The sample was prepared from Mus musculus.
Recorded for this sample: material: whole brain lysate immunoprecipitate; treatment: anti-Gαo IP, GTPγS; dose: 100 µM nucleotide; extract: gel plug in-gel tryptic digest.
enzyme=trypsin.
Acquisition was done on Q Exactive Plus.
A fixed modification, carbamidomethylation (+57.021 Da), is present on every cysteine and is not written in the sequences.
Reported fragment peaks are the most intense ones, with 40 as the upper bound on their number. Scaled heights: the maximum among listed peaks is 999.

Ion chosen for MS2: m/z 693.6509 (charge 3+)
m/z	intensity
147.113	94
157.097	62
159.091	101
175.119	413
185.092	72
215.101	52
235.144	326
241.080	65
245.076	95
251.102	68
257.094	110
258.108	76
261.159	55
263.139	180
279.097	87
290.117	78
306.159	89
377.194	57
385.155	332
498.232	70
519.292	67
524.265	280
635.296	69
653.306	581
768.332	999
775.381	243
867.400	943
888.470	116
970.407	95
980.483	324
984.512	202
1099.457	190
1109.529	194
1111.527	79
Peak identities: 768.33 y6, 867.40 y7, 653.31 y5, 175.12 y1, 235.14 a2, 980.48 y8, 524.27 y4, 1109.53 y9, 1099.46 b9, 263.14 b2, 245.08 int. DE, 970.41 b8, 306.16 y2, 279.10 int. YD, 258.11 int. QE, 635.30 y5-H2O, 251.10 int. YD-CO, 377.19 y3, 215.10 int. VD
Ranked matches:
  VYYDETAQEIVDEFAMR	very strong, 99%
Mods: none; Calculated mass: 2077.9303 Da; Precursor error: +0.3 ppm; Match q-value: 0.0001; Taxon: Mus musculus